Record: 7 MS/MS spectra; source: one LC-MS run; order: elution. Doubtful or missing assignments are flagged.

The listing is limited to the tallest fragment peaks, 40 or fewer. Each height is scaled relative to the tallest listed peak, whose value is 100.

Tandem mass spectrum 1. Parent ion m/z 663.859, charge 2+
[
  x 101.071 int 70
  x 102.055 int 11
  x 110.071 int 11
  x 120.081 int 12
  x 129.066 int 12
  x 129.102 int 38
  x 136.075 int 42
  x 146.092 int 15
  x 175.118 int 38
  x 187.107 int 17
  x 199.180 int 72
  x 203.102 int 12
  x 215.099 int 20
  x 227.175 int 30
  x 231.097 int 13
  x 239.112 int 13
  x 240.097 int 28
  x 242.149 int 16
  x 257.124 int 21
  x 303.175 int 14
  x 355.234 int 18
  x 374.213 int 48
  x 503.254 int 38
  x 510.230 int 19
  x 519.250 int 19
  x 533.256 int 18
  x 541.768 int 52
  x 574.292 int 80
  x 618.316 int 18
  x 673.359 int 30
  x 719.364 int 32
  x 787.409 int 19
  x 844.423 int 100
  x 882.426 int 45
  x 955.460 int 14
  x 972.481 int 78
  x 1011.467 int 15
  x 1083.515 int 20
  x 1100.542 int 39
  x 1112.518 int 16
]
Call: unidentified

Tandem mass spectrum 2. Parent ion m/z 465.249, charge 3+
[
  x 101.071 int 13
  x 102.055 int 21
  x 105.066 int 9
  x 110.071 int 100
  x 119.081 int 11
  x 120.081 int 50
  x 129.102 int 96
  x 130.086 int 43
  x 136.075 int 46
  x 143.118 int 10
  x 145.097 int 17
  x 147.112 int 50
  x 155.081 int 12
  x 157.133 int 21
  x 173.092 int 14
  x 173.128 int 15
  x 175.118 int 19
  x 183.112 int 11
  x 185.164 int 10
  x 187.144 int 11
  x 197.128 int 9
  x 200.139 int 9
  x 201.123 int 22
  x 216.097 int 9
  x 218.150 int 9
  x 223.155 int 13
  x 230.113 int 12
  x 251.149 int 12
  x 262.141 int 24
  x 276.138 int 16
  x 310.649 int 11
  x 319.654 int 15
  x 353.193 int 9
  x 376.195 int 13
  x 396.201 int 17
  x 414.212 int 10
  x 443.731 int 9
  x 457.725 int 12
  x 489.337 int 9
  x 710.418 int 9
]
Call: HIYHSLYM[Oxidation]LAK as its M+2 isotope
Estimated probability: 0.90
Elemental formula: C65H98N16O16S
Explained intensity: 60%
Protein: Ribosomal protein L19 (PHATRDRAFT_30262, B7GAA5)
Residues: 119-129
Identified fragments:
[
  x 101.071 int 13 ann ?
  x 102.055 int 21 ann ?
  x 105.066 int 9 ann ?
  x 110.071 int 100 ann imm. H
  x 119.081 int 11 ann ?
  x 120.081 int 50 ann ?
  x 129.102 int 96 ann y1-H2O
  x 130.086 int 43 ann y1-NH3
  x 136.075 int 46 ann imm. Y
  x 143.118 int 10 ann ?
  x 145.097 int 17 ann ?
  x 147.112 int 50 ann y1
  x 155.081 int 12 ann ?
  x 157.133 int 21 ann ?
  x 173.092 int 14 ann ?
  x 173.128 int 15 ann ?
  x 175.118 int 19 ann ?
  x 183.112 int 11 ann ?
  x 185.164 int 10 ann ?
  x 187.144 int 11 ann ?
  x 197.128 int 9 ann ?
  x 200.139 int 9 ann y2-H2O
  x 201.123 int 22 ann y2-NH3
  x 216.097 int 9 ann ?
  x 218.150 int 9 ann y2
  x 223.155 int 13 ann a2
  x 230.113 int 12 ann ?
  x 251.149 int 12 ann b2
  x 262.141 int 24 ann ?
  x 276.138 int 16 ann b4²⁺
  x 310.649 int 11 ann b5-H2O²⁺
  x 319.654 int 15 ann b5²⁺
  x 353.193 int 9 ann ?
  x 376.195 int 13 ann b6²⁺
  x 396.201 int 17 ann b3-H2O
  x 414.212 int 10 ann b3
  x 443.731 int 9 ann ?
  x 457.725 int 12 ann b7²⁺
  x 489.337 int 9 ann ?
  x 710.418 int 9 ann ?
]

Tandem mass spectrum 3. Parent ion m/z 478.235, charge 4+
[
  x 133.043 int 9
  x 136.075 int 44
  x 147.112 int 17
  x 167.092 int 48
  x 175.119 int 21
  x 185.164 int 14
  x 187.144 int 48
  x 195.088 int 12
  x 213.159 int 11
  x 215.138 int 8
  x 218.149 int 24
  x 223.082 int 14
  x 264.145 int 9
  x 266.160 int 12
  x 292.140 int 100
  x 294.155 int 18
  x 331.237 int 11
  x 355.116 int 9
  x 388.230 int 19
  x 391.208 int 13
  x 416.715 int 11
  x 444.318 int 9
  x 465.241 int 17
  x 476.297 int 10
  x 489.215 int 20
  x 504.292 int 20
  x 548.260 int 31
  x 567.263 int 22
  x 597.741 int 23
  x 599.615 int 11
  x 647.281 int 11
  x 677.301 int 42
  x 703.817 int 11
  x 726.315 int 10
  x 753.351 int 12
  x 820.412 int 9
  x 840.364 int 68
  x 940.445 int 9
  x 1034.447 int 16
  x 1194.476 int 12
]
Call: IPH[Carbamidomethyl]VIVC[Carbamidomethyl]GHYEC[Carbamidomethyl]GGVR
Estimated probability: 0.50
Alternative assignments: [Carbamidomethyl]-IPHVIVC[Carbamidomethyl]GHYEC[Carbamidomethyl]GGVR (0.35)
Protein: Carbonic anhydrase (CA, Q945G8)
Residues: 145-160
Identified fragments, assuming the first:
[
  x 133.043 int 9 ann imm. C(cam)
  x 136.075 int 44 ann imm. Y
  x 147.112 int 17 ann ?
  x 167.092 int 48 ann internal-GH-CO
  x 175.119 int 21 ann y1
  x 185.164 int 14 ann internal-VI-CO
  x 187.144 int 48 ann ?
  x 195.088 int 12 ann internal-GH
  x 213.159 int 11 ann internal-VI
  x 215.138 int 8 ann ?
  x 218.149 int 24 ann ?
  x 223.082 int 14 ann ?
  x 264.145 int 9 ann internal-PH[Carbamidomethyl]-CO
  x 266.160 int 12 ann internal-H[Carbamidomethyl]V-CO
  x 292.140 int 100 ann internal-PH[Carbamidomethyl]
  x 294.155 int 18 ann internal-H[Carbamidomethyl]V
  x 331.237 int 11 ann ?
  x 355.116 int 9 ann internal-C[Carbamidomethyl]GH
  x 388.230 int 19 ann y4
  x 391.208 int 13 ann internal-PH[Carbamidomethyl]V
  x 416.715 int 11 ann ?
  x 444.318 int 9 ann ?
  x 465.241 int 17 ann ?
  x 476.297 int 10 ann a4
  x 489.215 int 20 ann y8²⁺
  x 504.292 int 20 ann b4
  x 548.260 int 31 ann y5
  x 567.263 int 22 ann y14³⁺
  x 597.741 int 23 ann y10²⁺
  x 599.615 int 11 ann y15³⁺
  x 647.281 int 11 ann y11²⁺
  x 677.301 int 42 ann y6
  x 703.817 int 11 ann y12²⁺
  x 726.315 int 10 ann ?
  x 753.351 int 12 ann y13²⁺
  x 820.412 int 9 ann ?
  x 840.364 int 68 ann y7
  x 940.445 int 9 ann ?
  x 1034.447 int 16 ann y9
  x 1194.476 int 12 ann y10
]

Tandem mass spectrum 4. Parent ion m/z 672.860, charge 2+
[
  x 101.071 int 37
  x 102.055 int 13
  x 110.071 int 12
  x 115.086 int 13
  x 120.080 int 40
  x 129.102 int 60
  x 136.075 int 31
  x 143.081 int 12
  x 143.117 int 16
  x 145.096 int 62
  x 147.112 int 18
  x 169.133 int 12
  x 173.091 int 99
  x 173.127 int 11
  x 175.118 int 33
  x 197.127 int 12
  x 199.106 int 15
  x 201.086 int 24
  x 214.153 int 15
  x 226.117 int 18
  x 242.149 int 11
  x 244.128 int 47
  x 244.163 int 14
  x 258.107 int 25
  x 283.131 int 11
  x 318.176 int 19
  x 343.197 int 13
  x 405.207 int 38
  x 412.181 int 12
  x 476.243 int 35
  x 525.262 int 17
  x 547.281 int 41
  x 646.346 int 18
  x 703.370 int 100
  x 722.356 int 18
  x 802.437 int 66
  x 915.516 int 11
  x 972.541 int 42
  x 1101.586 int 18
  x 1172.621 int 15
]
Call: ATAALDLQSLE[Carbamidomethyl]R
Estimated probability: 0.35
Identified fragments:
[
  x 101.071 int 37 ann imm. Q
  x 102.055 int 13 ann ?
  x 110.071 int 12 ann ?
  x 115.086 int 13 ann ?
  x 120.080 int 40 ann ?
  x 129.102 int 60 ann ?
  x 136.075 int 31 ann ?
  x 143.081 int 12 ann ?
  x 143.117 int 16 ann ?
  x 145.096 int 62 ann a2
  x 147.112 int 18 ann ?
  x 169.133 int 12 ann ?
  x 173.091 int 99 ann b2
  x 173.127 int 11 ann ?
  x 175.118 int 33 ann y1
  x 197.127 int 12 ann ?
  x 199.106 int 15 ann ?
  x 201.086 int 24 ann ?
  x 214.153 int 15 ann ?
  x 226.117 int 18 ann b3-H2O
  x 242.149 int 11 ann ?
  x 244.128 int 47 ann b3
  x 244.163 int 14 ann ?
  x 258.107 int 25 ann ?
  x 283.131 int 11 ann ?
  x 318.176 int 19 ann ?
  x 343.197 int 13 ann ?
  x 405.207 int 38 ann ?
  x 412.181 int 12 ann ?
  x 476.243 int 35 ann ?
  x 525.262 int 17 ann b6-H2O
  x 547.281 int 41 ann ?
  x 646.346 int 18 ann ?
  x 703.370 int 100 ann ?
  x 722.356 int 18 ann ?
  x 802.437 int 66 ann y6
  x 915.516 int 11 ann ?
  x 972.541 int 42 ann ?
  x 1101.586 int 18 ann y9
  x 1172.621 int 15 ann y10
]

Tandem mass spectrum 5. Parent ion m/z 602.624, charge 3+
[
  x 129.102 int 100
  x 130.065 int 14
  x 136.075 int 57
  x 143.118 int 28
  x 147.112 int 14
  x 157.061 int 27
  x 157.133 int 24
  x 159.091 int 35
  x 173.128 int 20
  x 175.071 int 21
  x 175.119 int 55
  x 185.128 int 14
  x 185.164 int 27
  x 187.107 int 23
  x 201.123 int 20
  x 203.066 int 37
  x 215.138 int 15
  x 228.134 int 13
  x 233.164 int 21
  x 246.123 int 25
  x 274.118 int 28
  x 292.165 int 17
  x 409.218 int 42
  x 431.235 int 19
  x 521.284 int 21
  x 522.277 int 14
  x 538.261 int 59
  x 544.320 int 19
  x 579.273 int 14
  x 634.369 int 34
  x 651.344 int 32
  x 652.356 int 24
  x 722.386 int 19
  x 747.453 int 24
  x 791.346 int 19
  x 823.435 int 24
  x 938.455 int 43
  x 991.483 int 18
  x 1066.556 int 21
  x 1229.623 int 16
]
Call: SDVSWYKDTAIEFSR as its M+2 isotope
Estimated probability: 0.99
Elemental formula: C81H118N20O27
Explained intensity: 54%
Protein: Uncharacterized protein (PTTT1_LOCUS7803, A0A8J9S126)
Residues: 297-311
Identified fragments:
[
  x 129.102 int 100 ann ?
  x 130.065 int 14 ann ?
  x 136.075 int 57 ann imm. Y
  x 143.118 int 28 ann ?
  x 147.112 int 14 ann ?
  x 157.061 int 27 ann ?
  x 157.133 int 24 ann internal-AI-CO
  x 159.091 int 35 ann imm. W
  x 173.128 int 20 ann ?
  x 175.071 int 21 ann a2
  x 175.119 int 55 ann y1
  x 185.128 int 14 ann internal-AI
  x 185.164 int 27 ann ?
  x 187.107 int 23 ann internal-VS
  x 201.123 int 20 ann ?
  x 203.066 int 37 ann b2
  x 215.138 int 15 ann ?
  x 228.134 int 13 ann ?
  x 233.164 int 21 ann ?
  x 246.123 int 25 ann internal-SW-CO
  x 274.118 int 28 ann internal-SW
  x 292.165 int 17 ann internal-YK
  x 409.218 int 42 ann y3
  x 431.235 int 19 ann ?
  x 521.284 int 21 ann ?
  x 522.277 int 14 ann ?
  x 538.261 int 59 ann y4
  x 544.320 int 19 ann ?
  x 579.273 int 14 ann ?
  x 634.369 int 34 ann ?
  x 651.344 int 32 ann y5
  x 652.356 int 24 ann ?
  x 722.386 int 19 ann y6
  x 747.453 int 24 ann ?
  x 791.346 int 19 ann ?
  x 823.435 int 24 ann y7
  x 938.455 int 43 ann y8
  x 991.483 int 18 ann ?
  x 1066.556 int 21 ann y9
  x 1229.623 int 16 ann y10
]

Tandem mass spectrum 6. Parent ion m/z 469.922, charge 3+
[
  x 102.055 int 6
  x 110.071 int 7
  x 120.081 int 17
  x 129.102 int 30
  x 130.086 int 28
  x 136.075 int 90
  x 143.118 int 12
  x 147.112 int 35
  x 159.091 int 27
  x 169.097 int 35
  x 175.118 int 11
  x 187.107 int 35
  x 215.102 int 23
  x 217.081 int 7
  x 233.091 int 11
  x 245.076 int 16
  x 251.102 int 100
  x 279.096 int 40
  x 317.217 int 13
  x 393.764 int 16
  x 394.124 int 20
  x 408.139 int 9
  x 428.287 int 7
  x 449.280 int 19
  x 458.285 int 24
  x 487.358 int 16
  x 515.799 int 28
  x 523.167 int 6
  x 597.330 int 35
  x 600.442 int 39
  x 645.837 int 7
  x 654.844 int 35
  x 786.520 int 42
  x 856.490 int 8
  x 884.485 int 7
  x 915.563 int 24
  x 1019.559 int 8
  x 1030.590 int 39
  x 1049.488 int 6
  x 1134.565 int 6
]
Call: VDYDEWLK[Trimethyl]GLK
Estimated probability: 0.90
Elemental formula: C67H102N14O19
Explained intensity: 86%
Protein: ferredoxin--NADP(+) reductase (PHATRDRAFT_23717, B7GCT8)
Residues: 320-330
Identified fragments:
[
  x 102.055 int 6 ann imm. E
  x 110.071 int 7 ann ?
  x 120.081 int 17 ann ?
  x 129.102 int 30 ann y1-H2O
  x 130.086 int 28 ann y1-NH3
  x 136.075 int 90 ann imm. Y
  x 143.118 int 12 ann ?
  x 147.112 int 35 ann y1
  x 159.091 int 27 ann imm. W
  x 169.097 int 35 ann ?
  x 175.118 int 11 ann ?
  x 187.107 int 35 ann a2
  x 215.102 int 23 ann b2
  x 217.081 int 7 ann internal-DE-CO
  x 233.091 int 11 ann ?
  x 245.076 int 16 ann internal-DE
  x 251.102 int 100 ann internal-DY-CO
  x 279.096 int 40 ann internal-DY
  x 317.217 int 13 ann y3
  x 393.764 int 16 ann y6²⁺
  x 394.124 int 20 ann internal-DYD
  x 408.139 int 9 ann internal-YDE
  x 428.287 int 7 ann ?
  x 449.280 int 19 ann y7-H2O²⁺
  x 458.285 int 24 ann y7²⁺
  x 487.358 int 16 ann y4
  x 515.799 int 28 ann y8²⁺
  x 523.167 int 6 ann internal-DYDE
  x 597.330 int 35 ann y9²⁺
  x 600.442 int 39 ann y5
  x 645.837 int 7 ann y10-H2O²⁺
  x 654.844 int 35 ann y10²⁺
  x 786.520 int 42 ann y6
  x 856.490 int 8 ann ?
  x 884.485 int 7 ann ?
  x 915.563 int 24 ann y7
  x 1019.559 int 8 ann ?
  x 1030.590 int 39 ann y8
  x 1049.488 int 6 ann ?
  x 1134.565 int 6 ann ?
]

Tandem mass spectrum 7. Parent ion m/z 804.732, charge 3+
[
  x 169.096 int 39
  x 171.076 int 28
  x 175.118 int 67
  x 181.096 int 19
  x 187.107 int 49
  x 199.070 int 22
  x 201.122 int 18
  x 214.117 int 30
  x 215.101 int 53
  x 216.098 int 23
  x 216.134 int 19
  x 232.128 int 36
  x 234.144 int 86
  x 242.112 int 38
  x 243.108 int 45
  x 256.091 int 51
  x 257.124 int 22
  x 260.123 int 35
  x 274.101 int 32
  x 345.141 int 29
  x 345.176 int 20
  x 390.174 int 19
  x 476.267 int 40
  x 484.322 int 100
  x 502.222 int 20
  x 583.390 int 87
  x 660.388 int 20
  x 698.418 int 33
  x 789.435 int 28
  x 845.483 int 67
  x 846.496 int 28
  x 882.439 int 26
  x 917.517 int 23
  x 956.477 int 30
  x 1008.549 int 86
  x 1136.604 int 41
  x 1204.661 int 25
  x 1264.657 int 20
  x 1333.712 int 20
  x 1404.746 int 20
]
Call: [Carbamidomethyl]-TTNQFTEEAESSLKEAILESK
Estimated probability: 0.75
Identified fragments:
[
  x 169.096 int 39 ann ?
  x 171.076 int 28 ann ?
  x 175.118 int 67 ann ?
  x 181.096 int 19 ann ?
  x 187.107 int 49 ann ?
  x 199.070 int 22 ann ?
  x 201.122 int 18 ann ?
  x 214.117 int 30 ann ?
  x 215.101 int 53 ann ?
  x 216.098 int 23 ann ?
  x 216.134 int 19 ann y2-H2O
  x 232.128 int 36 ann a2
  x 234.144 int 86 ann y2
  x 242.112 int 38 ann b2-H2O
  x 243.108 int 45 ann ?
  x 256.091 int 51 ann ?
  x 257.124 int 22 ann ?
  x 260.123 int 35 ann b2
  x 274.101 int 32 ann ?
  x 345.141 int 29 ann ?
  x 345.176 int 20 ann y3-H2O
  x 390.174 int 19 ann internal-NQF
  x 476.267 int 40 ann y4
  x 484.322 int 100 ann ?
  x 502.222 int 20 ann b4
  x 583.390 int 87 ann ?
  x 660.388 int 20 ann y6
  x 698.418 int 33 ann ?
  x 789.435 int 28 ann y7
  x 845.483 int 67 ann ?
  x 846.496 int 28 ann ?
  x 882.439 int 26 ann y16²⁺
  x 917.517 int 23 ann y8
  x 956.477 int 30 ann ?
  x 1008.549 int 86 ann ?
  x 1136.604 int 41 ann ?
  x 1204.661 int 25 ann y11
  x 1264.657 int 20 ann ?
  x 1333.712 int 20 ann y12
  x 1404.746 int 20 ann y13
]

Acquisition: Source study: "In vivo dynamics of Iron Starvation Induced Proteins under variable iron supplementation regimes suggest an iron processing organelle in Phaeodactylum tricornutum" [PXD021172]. Organism: Phaeodactylum tricornutum. Conditions of this sample: material: cells. For digestion, trypsin was used. Mass spectrometer used: Q Exactive Plus.